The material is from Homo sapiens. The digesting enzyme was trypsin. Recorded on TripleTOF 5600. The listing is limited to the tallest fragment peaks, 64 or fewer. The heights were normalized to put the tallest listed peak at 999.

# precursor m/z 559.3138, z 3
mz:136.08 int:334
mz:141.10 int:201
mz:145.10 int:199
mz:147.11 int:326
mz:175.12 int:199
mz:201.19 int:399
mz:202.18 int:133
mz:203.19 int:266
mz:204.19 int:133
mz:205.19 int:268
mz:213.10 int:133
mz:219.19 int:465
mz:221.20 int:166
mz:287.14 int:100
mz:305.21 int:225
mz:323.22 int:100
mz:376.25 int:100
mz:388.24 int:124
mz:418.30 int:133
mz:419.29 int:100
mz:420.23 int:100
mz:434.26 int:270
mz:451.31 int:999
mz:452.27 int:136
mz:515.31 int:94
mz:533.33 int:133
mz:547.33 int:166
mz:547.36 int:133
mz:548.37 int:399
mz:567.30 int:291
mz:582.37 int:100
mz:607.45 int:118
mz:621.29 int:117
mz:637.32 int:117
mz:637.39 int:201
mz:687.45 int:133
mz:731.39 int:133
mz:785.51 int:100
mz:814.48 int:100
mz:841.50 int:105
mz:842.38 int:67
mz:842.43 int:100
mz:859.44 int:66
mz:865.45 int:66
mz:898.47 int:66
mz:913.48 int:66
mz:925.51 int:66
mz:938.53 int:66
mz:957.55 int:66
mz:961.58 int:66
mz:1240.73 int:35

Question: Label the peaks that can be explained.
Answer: 451.31: y1 | 548.37: y2 | 452.27: b1 | 567.30: b2 | 842.43: b4 | 913.48: b5

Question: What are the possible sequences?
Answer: (+304.21)-FDFQAQSPK(+304.21) (very strong, 99%)

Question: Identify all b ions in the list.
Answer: b1, b2, b4 and b5.

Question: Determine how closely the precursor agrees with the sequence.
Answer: Theoretical m/z 559.3136; mass error +0.3 ppm.

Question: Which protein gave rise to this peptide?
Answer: Vinexin (SORBS3, O60504), residues 389 to 397.

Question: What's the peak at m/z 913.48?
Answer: Ion: b5. m/z: 913.48. Corresponds to the first 5 residues (FDFQA), charge 1+.